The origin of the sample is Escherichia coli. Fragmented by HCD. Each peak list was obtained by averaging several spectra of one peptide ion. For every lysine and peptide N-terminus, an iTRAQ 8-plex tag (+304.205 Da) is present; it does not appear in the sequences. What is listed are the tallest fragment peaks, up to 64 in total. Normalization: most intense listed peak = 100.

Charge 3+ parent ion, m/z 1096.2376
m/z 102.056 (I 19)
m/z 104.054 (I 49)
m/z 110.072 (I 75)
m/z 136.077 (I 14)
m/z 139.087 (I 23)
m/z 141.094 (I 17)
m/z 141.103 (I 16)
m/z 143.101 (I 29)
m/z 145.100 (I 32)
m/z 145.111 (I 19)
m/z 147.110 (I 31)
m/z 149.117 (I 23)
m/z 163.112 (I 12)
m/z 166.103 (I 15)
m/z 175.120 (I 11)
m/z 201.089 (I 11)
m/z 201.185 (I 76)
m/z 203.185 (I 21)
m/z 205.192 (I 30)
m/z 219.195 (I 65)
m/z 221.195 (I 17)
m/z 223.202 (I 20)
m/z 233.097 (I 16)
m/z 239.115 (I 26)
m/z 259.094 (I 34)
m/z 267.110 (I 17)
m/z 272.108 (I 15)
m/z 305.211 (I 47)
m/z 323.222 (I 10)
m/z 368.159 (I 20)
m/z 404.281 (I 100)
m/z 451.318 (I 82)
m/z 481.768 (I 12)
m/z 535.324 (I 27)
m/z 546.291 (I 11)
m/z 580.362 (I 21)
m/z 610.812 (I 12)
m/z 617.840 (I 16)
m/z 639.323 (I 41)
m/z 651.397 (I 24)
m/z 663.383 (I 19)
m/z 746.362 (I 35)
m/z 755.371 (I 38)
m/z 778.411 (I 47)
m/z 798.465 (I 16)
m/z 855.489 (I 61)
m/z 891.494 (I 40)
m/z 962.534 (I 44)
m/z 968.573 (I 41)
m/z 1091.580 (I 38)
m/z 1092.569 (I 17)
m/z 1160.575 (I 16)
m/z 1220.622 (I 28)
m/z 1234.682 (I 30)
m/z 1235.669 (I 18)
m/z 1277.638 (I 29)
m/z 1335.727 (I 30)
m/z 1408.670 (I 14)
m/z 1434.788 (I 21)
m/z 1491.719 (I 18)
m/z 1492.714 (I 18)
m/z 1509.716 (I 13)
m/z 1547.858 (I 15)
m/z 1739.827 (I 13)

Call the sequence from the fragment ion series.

Neutral mass 3285.691 Da (precursor m/z 1096.2376, 3+).

Reading the y ions from the C-terminus, with water plus a proton (19.018) as the start:
y1 451.318: +432.300 = K(+304.21)
y2 580.362: +129.044 = E
y3 651.397: +71.035 = A
y4 798.465: +147.068 = F
y5 855.489: +57.024 = G
y6 968.573: +113.084 = L/I
y8 1234.682: +266.109 = a gap (could be E + H, in either order)
y9 1335.727: +101.045 = T
y10 1434.788: +99.061 = V
y11 1547.858: +113.070 = L/I
From the last y ion to the intact peptide (MH+): 1738.84 = unidentified residues

We read the b series from the N-terminus, starting from a proton (1.007):
b1 404.281: +403.274 = V with the terminal +304.21
b2 535.324: +131.043 = M
b3 663.383: +128.059 = Q
b4 778.411: +115.028 = D
b5 891.494: +113.083 = L/I
b6 962.534: +71.040 = A
b7 1091.580: +129.046 = E
b8 1220.622: +129.042 = E
b9 1277.638: +57.016 = G
b10 1408.670: +131.032 = M
b11 1509.716: +101.046 = T
b13 1739.827: +230.111 = a gap (could be M + V, in either order)

Putting the steps together: VMQDLAEEGMT[230.111]LVT[266.109]LGFAEK. This is not a full sequence. L is written for L/I.

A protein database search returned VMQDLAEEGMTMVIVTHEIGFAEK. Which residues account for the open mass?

MV weighs 230.109, for the gap of 230.111.
HE weighs 266.102, for the gap of 266.109.
Total: 3285.691 Da calculated, 3285.691 Da from the precursor.

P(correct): 0.99
Interpreted peaks: Imm-E (102.06); Imm-M (104.05); Imm-H (110.07); int(AE) (201.09); int(MT) (233.10); int(TH) (239.12); int(EE) (259.09); int(HE) (267.11); cleaved tag (305.21); int(THE) (368.16); b1 (404.28); y1 (451.32); b2 (535.32); y2 (580.36); y8^2+ (617.84); y3 (651.40); b3 (663.38); b4 (778.41); y4 (798.47); y5 (855.49); b5 (891.49); b6 (962.53); y6 (968.57); b7 (1091.58); b7 iso1 (1092.57); b8 (1220.62); y8 (1234.68); y8 iso1 (1235.67); b9 (1277.64); y9 (1335.73); b10 (1408.67); y10 (1434.79); b11-H2O (1491.72); b11-NH3 (1492.71); b11 (1509.72); y11 (1547.86); b13 (1739.83)